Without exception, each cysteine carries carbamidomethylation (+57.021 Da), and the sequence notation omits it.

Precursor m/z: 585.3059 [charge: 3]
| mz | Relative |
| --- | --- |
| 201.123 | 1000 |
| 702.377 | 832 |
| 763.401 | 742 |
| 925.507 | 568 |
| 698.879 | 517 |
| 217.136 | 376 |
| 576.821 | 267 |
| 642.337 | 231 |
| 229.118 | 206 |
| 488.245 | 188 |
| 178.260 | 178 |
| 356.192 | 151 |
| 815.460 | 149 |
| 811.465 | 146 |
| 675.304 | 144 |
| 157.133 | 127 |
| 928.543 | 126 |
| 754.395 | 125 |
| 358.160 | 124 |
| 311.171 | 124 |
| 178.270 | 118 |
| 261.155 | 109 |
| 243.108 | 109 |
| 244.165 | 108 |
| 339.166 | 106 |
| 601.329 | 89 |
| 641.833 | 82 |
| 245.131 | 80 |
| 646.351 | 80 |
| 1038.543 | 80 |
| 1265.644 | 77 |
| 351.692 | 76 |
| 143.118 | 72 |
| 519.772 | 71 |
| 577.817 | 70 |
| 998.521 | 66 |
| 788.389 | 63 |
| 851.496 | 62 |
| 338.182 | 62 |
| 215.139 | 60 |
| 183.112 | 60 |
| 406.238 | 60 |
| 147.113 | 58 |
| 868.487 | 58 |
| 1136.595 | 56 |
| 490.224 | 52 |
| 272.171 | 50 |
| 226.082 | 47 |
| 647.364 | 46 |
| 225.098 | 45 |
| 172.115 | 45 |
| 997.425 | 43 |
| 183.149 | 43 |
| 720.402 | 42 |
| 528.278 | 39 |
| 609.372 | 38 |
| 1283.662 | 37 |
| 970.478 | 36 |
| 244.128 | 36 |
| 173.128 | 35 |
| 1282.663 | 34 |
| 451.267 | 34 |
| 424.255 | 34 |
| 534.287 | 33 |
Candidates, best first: {"DLEIERPILGQNDNK": 0.99}
Molecular formula: C74H124N22O27
Monoisotopic mass: 1752.9006 Da
Backbone bonds with an ion: 10 of 14
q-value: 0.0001
Source protein: NDRG family member 3 (NDRG3, A0A2I3M8Q0)
Order taken from the database: D1-L2, P7-I8, G10-Q11, N12-D13
Matched peaks: y1 (147.113) | y2 (261.155) | y4 (490.224) | y6 (675.304) | y7 (788.389) | y9 (998.521) | y10^2 (577.817) | y11 (1283.662) | y11^2 (642.337) | y12^2 (698.879) | y13^2 (763.401) | b2 (229.118) | b3 (358.160) | y2-17 (244.128) | y13-18^2 (754.395) | a2 (201.123) | int. QN (243.108) | int. EIER (528.278)

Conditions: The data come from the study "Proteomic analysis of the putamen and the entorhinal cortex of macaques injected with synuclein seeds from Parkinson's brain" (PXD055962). Experimental condition: organism: Papio (baboon). The digestion used trypsin. Run on Orbitrap Fusion Lumos, fragmented with HCD.